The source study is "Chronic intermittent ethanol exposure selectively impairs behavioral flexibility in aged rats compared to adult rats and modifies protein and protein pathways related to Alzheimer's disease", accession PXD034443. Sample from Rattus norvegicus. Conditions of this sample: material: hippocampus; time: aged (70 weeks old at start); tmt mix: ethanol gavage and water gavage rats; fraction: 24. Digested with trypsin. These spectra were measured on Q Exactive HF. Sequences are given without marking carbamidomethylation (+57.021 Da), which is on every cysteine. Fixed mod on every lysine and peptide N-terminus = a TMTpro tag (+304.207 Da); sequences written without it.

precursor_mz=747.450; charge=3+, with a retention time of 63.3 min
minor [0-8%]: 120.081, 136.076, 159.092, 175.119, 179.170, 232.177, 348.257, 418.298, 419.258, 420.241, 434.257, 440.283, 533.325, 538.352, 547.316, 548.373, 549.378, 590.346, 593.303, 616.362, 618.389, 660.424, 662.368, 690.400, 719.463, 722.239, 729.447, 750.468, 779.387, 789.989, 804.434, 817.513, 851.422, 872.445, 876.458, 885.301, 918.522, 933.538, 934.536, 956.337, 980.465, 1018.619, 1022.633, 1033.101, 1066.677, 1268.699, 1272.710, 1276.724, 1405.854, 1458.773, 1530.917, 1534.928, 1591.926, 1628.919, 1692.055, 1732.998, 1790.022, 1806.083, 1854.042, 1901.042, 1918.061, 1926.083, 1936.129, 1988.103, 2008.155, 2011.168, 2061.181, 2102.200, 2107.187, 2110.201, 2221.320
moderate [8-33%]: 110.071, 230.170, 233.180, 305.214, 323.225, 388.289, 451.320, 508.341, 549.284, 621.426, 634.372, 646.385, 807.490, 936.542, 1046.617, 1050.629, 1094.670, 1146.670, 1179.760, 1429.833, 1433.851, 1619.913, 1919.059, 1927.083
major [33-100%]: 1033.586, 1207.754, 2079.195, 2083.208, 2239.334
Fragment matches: 305.214 (tag ion), 434.257 (b1), 451.320 (y1), 508.341 (y2), 549.284 (b2), 621.426 (y3), 634.372 (a3), 662.368 (b3), 750.468 (y4), 789.989 (y9++), 807.490 (y5), 918.522 (y6-H2O), 1033.586 (y7), 1066.677 (a4), 1094.670 (b4), 1146.670 (y8), 1179.760 (a5), 1207.754 (b5), 1405.854 (a7), 1433.851 (b7), 1591.926 (a9), 1619.913 (b9), 1692.055 (y10), 1732.998 (b10), 1790.022 (b11)
Assignment: EDLKLPEGELGK
Certainty: very strong
Also possible: none
Mods: only the fixed ones | Calculated mass: 2239.3245 Da | Matched intensity: 32% | Bond coverage: 10 of 11 | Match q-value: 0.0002 | Neutral mass: 2239.328 Da | Order not shown by the fragments: P6-E7